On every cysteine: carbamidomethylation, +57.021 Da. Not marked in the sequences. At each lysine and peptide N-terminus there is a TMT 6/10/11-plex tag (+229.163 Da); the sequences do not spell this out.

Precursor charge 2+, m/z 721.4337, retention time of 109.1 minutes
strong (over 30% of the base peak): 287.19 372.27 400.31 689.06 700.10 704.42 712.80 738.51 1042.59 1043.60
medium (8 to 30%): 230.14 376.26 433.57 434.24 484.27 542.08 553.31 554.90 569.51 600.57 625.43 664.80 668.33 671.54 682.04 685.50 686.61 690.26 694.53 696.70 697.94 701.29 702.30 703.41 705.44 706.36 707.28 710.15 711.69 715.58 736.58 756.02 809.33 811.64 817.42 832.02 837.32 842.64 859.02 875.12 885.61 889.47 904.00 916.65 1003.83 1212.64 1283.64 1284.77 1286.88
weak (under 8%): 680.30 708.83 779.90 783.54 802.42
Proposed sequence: GIPQLPCAK
Confidence in the match: very strong, 98%
Other candidates: none
PTMs: only the fixed ones; Chemical formula: C59[13C]8H114N14[15N]2O16S; Precursor mass error: -0.0 ppm; Share of listed intensity explained: 42%; Backbone bonds with an ion: 5 of 8
Assignments:
1042.59  y7
704.42  y4
400.31  b2
712.80  precursor-H2O 2+
372.27  a2
1043.60  y7 M+1
738.51  b5
287.19  b1
705.44  y4 M+1
625.43  b4
376.26  y1
817.42  y5

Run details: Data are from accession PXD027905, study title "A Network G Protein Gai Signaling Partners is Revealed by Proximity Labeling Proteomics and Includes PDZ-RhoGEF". The sample under study is from Homo sapiens. Cleavage enzyme: trypsin. Acquired on Orbitrap Fusion with CID. The fragment scans are low resolution (about ±0.5 m/z).